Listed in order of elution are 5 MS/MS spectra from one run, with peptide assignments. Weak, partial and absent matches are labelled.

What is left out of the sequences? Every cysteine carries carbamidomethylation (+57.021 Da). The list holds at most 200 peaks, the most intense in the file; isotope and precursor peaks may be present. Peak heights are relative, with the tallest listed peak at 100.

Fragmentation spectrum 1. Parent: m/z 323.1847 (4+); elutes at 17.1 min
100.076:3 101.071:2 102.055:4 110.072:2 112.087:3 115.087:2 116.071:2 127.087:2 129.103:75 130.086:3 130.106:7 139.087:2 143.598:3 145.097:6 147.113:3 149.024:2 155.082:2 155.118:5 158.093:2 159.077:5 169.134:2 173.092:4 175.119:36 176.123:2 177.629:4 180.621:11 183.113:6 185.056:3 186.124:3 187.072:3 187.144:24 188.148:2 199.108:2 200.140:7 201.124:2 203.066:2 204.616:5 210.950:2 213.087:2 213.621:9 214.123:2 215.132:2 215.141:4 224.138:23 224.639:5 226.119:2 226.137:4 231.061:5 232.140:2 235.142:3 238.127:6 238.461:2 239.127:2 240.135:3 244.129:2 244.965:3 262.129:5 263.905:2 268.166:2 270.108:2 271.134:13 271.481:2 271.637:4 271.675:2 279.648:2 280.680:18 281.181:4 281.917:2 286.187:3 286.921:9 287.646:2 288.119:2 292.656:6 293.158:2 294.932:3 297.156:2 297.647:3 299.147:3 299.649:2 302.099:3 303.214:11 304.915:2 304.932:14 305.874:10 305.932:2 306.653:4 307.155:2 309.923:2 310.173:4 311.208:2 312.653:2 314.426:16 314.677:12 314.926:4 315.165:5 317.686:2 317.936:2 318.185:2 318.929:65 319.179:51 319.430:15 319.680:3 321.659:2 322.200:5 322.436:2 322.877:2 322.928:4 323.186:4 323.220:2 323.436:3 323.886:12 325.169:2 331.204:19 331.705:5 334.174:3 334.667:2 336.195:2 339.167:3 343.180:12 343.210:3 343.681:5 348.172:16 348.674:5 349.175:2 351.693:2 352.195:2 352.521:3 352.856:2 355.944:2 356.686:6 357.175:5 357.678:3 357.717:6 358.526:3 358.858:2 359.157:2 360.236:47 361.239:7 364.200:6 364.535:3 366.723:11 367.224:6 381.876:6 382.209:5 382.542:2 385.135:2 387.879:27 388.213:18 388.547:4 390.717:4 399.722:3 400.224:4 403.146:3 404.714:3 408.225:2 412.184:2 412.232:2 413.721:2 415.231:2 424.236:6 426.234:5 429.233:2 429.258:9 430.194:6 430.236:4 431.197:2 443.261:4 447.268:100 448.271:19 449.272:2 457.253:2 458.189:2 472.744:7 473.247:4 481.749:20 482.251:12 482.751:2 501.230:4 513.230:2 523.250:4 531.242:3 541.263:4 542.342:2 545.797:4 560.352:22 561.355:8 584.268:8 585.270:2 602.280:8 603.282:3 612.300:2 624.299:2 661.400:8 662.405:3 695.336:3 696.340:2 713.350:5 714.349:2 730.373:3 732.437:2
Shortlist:
#1 KAKDDATLSGKR, firm
Explained intensity: 65% | Measured neutral mass: 1288.710 Da | Order not fixed by the main ion series: none
Interpreted peaks:
175.119	y1
303.214	y2
360.236	y3
180.621	y3^2
447.268	y4
224.138	y4^2
560.352	y5
280.680	y5^2
661.400	y6
331.204	y6^2
732.437	y7
366.723	y7^2
424.236	y8^2
481.749	y9^2
545.797	y10^2
364.200	y10^3
387.879	y11^3
200.140	b2
443.261	b4
279.648	b5^2
315.165	b6^2
730.373	b7
244.129	b7^3
158.093	y1-NH3
286.187	y2-NH3
143.598	y2-NH3^2
343.210	y3-NH3
429.258	y4-H2O
215.132	y4-H2O^2
542.342	y5-H2O
271.675	y5-H2O^2
357.717	y7-H2O^2
415.231	y8-H2O^2
472.744	y9-H2O^2
183.113	b2-NH3
311.208	b3-NH3
426.234	b4-NH3
213.621	b4-NH3^2
541.263	b5-NH3
271.134	b5-NH3^2
612.300	b6-NH3
306.653	b6-NH3^2
713.350	b7-NH3
356.686	b7-H2O^2
357.175	b7-NH3^2
413.721	b8-NH3^2
318.929	precursor-NH3^4
323.186	precursor^4
145.097	internal AT-CO
155.082	internal AT-H2O
159.077	internal DA-CO
173.092	internal AT
186.124	internal GK
187.072	internal DA
187.144	internal TL-CO
201.124	internal LS
203.066	internal DD-CO
215.141	internal TL
231.061	internal DD
270.108	internal DAT-H2O
288.119	internal DAT
302.099	internal DDA
359.157	internal KDD
403.146	internal DDAT
430.194	internal AKDD
112.087	immonium R-NH3
176.123	y1 13C
188.148	internal TL-CO 13C
214.123	b4-NH3^2 13C
224.639	y4^2 13C
271.637	b5-NH3^2 13C
281.181	y5^2 13C
307.155	b6-NH3^2 13C
319.179	precursor-NH3^4 13C
319.430	precursor-NH3^4 13C2
319.680	precursor-NH3^4 13C3
323.436	precursor^4 13C
331.705	y6^2 13C
357.678	b7-NH3^2 13C
361.239	y3 13C
364.535	y10^3 13C
367.224	y7^2 13C
388.213	y11^3 13C
388.547	y11^3 13C2
431.197	internal AKDD 13C
448.271	y4 13C
449.272	y4 13C2
473.247	y9-H2O^2 13C
482.251	y9^2 13C
482.751	y9^2 13C2
561.355	y5 13C
662.405	y6 13C
714.349	b7-NH3 13C

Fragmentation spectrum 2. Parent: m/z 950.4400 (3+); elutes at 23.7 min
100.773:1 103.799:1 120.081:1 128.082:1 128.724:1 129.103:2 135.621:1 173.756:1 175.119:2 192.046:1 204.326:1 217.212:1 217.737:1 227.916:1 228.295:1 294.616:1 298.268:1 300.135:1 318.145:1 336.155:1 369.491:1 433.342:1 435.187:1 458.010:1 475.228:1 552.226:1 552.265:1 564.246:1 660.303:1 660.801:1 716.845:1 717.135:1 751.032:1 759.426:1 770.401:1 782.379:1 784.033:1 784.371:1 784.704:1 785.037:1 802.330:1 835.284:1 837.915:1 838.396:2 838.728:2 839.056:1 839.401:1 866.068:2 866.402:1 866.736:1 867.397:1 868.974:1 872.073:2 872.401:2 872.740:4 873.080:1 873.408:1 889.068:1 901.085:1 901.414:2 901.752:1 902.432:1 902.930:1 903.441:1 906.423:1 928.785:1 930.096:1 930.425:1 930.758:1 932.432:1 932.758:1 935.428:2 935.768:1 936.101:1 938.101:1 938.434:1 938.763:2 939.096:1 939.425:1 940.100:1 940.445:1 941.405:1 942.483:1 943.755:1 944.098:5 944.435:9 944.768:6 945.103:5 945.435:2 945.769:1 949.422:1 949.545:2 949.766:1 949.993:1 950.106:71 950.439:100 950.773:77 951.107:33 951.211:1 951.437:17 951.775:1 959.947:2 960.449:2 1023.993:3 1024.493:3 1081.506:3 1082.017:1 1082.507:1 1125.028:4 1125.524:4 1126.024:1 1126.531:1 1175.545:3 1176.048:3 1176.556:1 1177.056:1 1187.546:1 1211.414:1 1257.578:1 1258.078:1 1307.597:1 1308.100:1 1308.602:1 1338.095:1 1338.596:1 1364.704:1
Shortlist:
#1 FSTYTSDKDENKLSEASGGRAENGER isolated at M+1, good
Explained intensity: 85% | Measured neutral mass: 2848.298 Da (M+1 peak) | Order not fixed by the main ion series: N11-K12, S14-E15, A16-E22, N23-E25
Interpreted peaks:
175.119	y1
475.228	y4
552.265	y11^2
660.303	y13^2
716.845	y14^2
837.915	y16^2
902.432	y17^2
959.947	y18^2
1023.993	y19^2
1081.506	y20^2
1125.028	y21^2
1175.545	y22^2
838.396	y23^3
1307.597	y24^2
872.073	y24^3
901.085	y25^3
336.155	b3
802.330	b7
930.425	b8
1187.546	b22^2
318.145	b3-H2O
944.098	precursor-H2O^3
944.435	precursor-NH3^3
950.106	precursor^3
120.081	immonium F
660.801	y13^2 13C
838.728	y23^3 13C
839.056	y23^3 13C2
872.401	y24^3 13C
872.740	y24^3 13C2
873.080	y24^3 13C3
901.414	y25^3 13C
901.752	y25^3 13C2
902.930	y17^2 13C
944.768	precursor-NH3^3 13C
945.103	precursor-NH3^3 13C2
945.435	precursor-NH3^3 13C3
950.439	precursor^3 13C
950.773	precursor^3 13C2
951.107	precursor^3 13C3
960.449	y18^2 13C
1024.493	y19^2 13C
1082.017	y20^2 13C
1125.524	y21^2 13C
1126.024	y21^2 13C2
1126.531	y21^2 13C3
1176.048	y22^2 13C
1176.556	y22^2 13C2
1177.056	y22^2 13C3
1308.100	y24^2 13C
1308.602	y24^2 13C2

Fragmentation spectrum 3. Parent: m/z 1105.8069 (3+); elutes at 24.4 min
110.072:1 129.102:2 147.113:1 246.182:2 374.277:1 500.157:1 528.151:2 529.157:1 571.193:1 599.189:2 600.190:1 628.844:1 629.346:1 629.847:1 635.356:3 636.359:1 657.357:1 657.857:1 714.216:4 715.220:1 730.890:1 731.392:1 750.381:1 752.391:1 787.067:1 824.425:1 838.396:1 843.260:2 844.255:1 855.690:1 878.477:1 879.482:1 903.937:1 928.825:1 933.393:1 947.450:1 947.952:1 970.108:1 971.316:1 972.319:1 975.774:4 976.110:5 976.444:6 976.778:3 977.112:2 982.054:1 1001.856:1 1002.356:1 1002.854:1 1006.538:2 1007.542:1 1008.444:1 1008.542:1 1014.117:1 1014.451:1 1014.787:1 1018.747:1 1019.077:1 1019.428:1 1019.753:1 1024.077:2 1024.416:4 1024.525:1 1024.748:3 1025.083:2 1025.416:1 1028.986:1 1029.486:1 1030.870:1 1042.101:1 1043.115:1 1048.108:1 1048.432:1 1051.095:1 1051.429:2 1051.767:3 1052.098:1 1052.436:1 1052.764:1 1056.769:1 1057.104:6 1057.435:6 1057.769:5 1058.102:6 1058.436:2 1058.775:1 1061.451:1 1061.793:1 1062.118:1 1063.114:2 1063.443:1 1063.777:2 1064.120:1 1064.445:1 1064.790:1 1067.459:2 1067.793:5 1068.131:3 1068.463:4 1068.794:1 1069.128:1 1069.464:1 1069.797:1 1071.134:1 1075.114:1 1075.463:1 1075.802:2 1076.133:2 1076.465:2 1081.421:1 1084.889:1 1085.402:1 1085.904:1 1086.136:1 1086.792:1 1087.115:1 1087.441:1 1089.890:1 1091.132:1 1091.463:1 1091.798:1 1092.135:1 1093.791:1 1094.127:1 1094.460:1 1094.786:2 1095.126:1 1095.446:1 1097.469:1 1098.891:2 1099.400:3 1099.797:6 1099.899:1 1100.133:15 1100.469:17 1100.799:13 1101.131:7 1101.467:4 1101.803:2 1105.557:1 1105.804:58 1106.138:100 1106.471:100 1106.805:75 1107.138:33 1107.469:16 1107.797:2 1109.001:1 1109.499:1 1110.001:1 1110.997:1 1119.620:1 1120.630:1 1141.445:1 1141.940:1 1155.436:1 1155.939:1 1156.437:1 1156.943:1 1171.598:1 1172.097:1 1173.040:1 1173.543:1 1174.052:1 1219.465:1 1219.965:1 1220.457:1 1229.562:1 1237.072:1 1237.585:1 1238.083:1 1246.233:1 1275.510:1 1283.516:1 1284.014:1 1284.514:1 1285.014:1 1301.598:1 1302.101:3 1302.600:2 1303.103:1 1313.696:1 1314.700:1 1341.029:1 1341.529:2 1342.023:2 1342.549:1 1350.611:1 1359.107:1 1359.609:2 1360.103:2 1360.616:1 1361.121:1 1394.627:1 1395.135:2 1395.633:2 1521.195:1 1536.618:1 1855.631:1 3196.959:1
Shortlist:
#1 DCDHADEQKCYSCGEFGHIQKDCTKVK, firm
Explained intensity: 76% | Measured neutral mass: 3314.399 Da | Order not fixed by the main ion series: C13-E15, C23-T24
Interpreted peaks:
147.113	y1
246.182	y2
374.277	y3
635.356	y5
750.381	y6
878.477	y7
1006.538	y8
1119.620	y9
628.844	y10^2
1313.696	y11
657.357	y11^2
730.890	y12^2
903.937	y15^2
947.450	y16^2
1028.986	y17^2
1109.001	y18^2
1173.040	y19^2
1237.072	y20^2
1301.598	y21^2
1359.107	y22^2
1394.627	y23^2
975.774	y24^3
1014.117	y25^3
1067.459	y26^3
528.151	b4
599.189	b5
714.216	b6
843.260	b7
971.316	b8
1855.631	b15
1001.856	b16^2
1098.891	b18^2
1155.436	b19^2
1219.465	b20^2
1283.516	b21^2
1341.029	b22^2
129.102	y1-H2O
1089.890	b18-H2O^2
500.157	a4
571.193	a5
1099.797	precursor-H2O^3
1100.133	precursor-NH3^3
1105.804	precursor^3
110.072	immonium H
529.157	b4 13C
600.190	b5 13C
636.359	y5 13C
657.857	y11^2 13C
715.220	b6 13C
731.392	y12^2 13C
879.482	y7 13C
947.952	y16^2 13C
972.319	b8 13C
976.110	y24^3 13C
976.444	y24^3 13C2
976.778	y24^3 13C3
1007.542	y8 13C
1008.542	y8 13C2
1014.451	y25^3 13C
1014.787	y25^3 13C2
1029.486	y17^2 13C
1067.793	y26^3 13C
1068.131	y26^3 13C2
1068.463	y26^3 13C3
1099.400	b18^2 13C
1099.899	b18^2 13C2
1100.469	precursor-NH3^3 13C
1100.799	precursor-NH3^3 13C2
1101.131	precursor-NH3^3 13C3
1106.138	precursor^3 13C
1106.471	precursor^3 13C2
1106.805	precursor^3 13C3
1109.499	y18^2 13C
1110.001	y18^2 13C2
1120.630	y9 13C
1155.939	b19^2 13C
1156.437	b19^2 13C2
1156.943	b19^2 13C3
1173.543	y19^2 13C
1174.052	y19^2 13C2
1219.965	b20^2 13C
1220.457	b20^2 13C2
1284.014	b21^2 13C
1284.514	b21^2 13C2
1285.014	b21^2 13C3
1302.101	y21^2 13C
1302.600	y21^2 13C2
1303.103	y21^2 13C3
1314.700	y11 13C
1341.529	b22^2 13C
1342.023	b22^2 13C2
1359.609	y22^2 13C
1360.103	y22^2 13C2
1395.135	y23^2 13C
1395.633	y23^2 13C2

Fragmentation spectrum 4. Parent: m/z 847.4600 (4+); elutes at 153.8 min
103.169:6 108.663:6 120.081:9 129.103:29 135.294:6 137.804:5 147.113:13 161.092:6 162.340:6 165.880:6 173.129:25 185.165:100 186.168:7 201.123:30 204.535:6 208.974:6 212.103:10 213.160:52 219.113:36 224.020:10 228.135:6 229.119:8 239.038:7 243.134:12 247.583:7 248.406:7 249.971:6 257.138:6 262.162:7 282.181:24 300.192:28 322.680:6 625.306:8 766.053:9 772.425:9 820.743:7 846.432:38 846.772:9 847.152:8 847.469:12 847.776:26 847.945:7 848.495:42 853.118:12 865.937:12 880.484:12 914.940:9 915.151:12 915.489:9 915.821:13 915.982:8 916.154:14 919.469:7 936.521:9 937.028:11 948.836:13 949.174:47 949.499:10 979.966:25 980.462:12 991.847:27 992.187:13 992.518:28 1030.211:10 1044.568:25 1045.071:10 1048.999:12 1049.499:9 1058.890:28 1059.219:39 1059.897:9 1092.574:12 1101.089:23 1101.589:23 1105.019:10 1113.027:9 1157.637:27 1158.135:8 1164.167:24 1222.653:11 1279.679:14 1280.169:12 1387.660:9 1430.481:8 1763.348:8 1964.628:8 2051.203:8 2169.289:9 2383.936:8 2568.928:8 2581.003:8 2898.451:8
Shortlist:
#1 VLSLETSVNELNSQLNESKEKVSQLDIQIK isolated at M+1, fair
Measured neutral mass: 3385.811 Da (M+1 peak)
Interpreted peaks:
147.113	y1
936.521	y16^2
1101.089	y19^2
1157.637	y20^2
853.118	y22^3
915.151	y24^3
948.836	y25^3
991.847	y26^3
213.160	b2
300.192	b3
129.103	y1-H2O
1092.574	y19-NH3^2
282.181	b3-H2O
185.165	a2
186.168	a2 13C
915.489	y24^3 13C
915.821	y24^3 13C2
916.154	y24^3 13C3
937.028	y16^2 13C
949.174	y25^3 13C
992.187	y26^3 13C
992.518	y26^3 13C2
1101.589	y19^2 13C
1158.135	y20^2 13C

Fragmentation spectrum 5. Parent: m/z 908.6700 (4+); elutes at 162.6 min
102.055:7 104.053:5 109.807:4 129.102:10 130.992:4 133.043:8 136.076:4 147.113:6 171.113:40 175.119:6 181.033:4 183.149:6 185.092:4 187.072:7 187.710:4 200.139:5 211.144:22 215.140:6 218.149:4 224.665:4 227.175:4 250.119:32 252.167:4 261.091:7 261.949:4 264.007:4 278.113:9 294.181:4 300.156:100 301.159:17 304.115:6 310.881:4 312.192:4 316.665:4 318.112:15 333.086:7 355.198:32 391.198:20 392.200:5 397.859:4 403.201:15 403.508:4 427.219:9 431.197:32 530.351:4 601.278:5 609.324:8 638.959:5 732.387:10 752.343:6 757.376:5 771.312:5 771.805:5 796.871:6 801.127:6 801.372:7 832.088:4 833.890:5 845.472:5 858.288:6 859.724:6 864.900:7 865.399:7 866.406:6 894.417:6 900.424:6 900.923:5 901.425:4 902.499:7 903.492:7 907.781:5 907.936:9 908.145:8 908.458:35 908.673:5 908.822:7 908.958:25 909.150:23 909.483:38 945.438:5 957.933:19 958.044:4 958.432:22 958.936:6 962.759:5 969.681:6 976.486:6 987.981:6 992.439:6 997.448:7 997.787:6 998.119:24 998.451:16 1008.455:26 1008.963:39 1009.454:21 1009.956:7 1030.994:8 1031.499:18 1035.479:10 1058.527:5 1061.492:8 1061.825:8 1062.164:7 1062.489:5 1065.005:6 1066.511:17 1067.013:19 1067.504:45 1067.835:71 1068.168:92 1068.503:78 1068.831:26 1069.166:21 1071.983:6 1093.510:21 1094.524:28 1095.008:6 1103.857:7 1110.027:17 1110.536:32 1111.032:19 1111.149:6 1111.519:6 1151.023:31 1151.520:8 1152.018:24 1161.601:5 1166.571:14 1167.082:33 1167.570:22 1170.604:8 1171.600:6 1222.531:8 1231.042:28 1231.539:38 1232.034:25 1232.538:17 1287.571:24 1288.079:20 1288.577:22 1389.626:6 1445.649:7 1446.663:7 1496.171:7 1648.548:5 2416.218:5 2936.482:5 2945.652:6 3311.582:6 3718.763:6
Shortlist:
#1 IGEMPLTDSILCDGLTDAFHNCHMGITAENVAK isolated at M+1, good
Explained intensity: 51% | Measured neutral mass: 3630.651 Da (M+1 peak) | Order not fixed by the main ion series: I1-G2, P5-L6, T7-I10, C12-D13, F19-N21, H23-M24, T27-V31
Interpreted peaks:
147.113	y1
218.149	y2
732.387	y7
845.472	y8
902.499	y9
864.900	y15^2
900.424	y16^2
957.933	y17^2
638.959	y17^3
1008.455	y18^2
1065.005	y19^2
1093.510	y20^2
1287.571	y23^2
997.448	y27^3
1067.504	y29^3
171.113	b2
300.156	b3
431.197	b4
1170.604	b11
1445.649	b13
1151.023	b21^2
1231.042	b22^2
129.102	y1-H2O
200.139	y2-H2O
1222.531	b22-NH3^2
403.201	a4
294.181	internal PLT-H2O
304.115	internal TDS
312.192	internal PLT
318.112	internal GEM
333.086	internal CDG
427.219	internal PLTD
102.055	immonium E
104.053	immonium M
133.043	immonium C(cam)
301.159	b3 13C
865.399	y15^2 13C
900.923	y16^2 13C
901.425	y16^2 13C2
958.432	y17^2 13C
958.936	y17^2 13C2
997.787	y27^3 13C
1008.963	y18^2 13C
1067.835	y29^3 13C
1068.168	y29^3 13C2
1068.503	y29^3 13C3
1151.520	b21^2 13C
1171.600	b11 13C
1231.539	b22^2 13C
1232.034	b22^2 13C2
1232.538	b22^2 13C3
1288.079	y23^2 13C
1288.577	y23^2 13C2
1446.663	b13 13C

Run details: Organism(s): Homo sapiens. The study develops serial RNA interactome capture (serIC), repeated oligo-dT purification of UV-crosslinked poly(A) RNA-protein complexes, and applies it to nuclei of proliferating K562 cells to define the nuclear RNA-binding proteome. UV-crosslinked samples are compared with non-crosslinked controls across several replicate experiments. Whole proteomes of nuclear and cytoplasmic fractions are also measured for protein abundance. Sample conditions: strain: K562; material: cytoplasmic fraction; extract: total protein; method: nanoLC-MS/MS Q Exactive Plus, data-dependent. Enzymatic digestion was performed using trypsin. Ions fragmented via HCD.